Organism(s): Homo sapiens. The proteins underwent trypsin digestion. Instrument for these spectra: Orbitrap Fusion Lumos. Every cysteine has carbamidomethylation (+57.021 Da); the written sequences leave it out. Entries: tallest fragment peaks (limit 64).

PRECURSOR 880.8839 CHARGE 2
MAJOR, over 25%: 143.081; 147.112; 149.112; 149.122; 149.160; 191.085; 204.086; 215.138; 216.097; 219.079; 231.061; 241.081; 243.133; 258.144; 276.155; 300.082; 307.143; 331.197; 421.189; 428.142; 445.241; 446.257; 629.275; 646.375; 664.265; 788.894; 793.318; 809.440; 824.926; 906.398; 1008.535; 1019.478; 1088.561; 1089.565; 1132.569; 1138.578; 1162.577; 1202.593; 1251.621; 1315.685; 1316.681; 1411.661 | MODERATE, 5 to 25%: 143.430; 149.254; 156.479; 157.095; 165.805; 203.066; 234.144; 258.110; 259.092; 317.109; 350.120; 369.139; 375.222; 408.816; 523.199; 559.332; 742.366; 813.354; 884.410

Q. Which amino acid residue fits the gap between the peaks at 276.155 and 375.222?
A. The residue matching the gap of 99.067 is valine (V), residue mass 99.068.

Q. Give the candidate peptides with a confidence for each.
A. SMMCNEQAYSLAVEK
Match probability: 0.99

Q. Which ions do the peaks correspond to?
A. 147.112: y1 | 191.085: a2 | 219.079: b2 | 258.144: y2-H2O | 276.155: y2 | 350.120: b3 | 375.222: y3 | 446.257: y4 | 646.375: y6 | 809.440: y7 | 1008.535: y9 | 1251.621: y11 | 1411.661: y12

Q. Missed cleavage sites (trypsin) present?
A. Zero.

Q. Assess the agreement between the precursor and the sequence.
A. Calc. m/z 880.8862, error -2.7 ppm.

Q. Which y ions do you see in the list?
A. y1, y2, y3, y4, y6, y7, y9, y11 and y12.

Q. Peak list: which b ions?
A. b2 and b3.